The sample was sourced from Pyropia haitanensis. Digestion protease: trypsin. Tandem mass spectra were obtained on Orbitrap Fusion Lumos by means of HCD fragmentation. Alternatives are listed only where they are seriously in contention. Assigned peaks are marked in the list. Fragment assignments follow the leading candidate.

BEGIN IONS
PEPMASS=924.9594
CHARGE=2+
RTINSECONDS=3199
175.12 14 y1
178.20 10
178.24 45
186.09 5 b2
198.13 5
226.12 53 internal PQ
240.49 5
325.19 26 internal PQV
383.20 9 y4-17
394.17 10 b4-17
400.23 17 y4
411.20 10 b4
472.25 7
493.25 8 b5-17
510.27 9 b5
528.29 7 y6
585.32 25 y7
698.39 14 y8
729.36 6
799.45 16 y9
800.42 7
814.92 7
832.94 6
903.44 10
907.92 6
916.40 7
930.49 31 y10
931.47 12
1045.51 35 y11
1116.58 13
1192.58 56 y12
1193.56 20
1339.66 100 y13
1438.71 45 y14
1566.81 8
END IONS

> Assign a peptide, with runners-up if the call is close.
- ANPQVFFDMTIGGAPAGR (confidence 99%)

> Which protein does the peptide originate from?
Peptidyl-prolyl cis-trans isomerase (H9U2Q2), residues 2 to 19.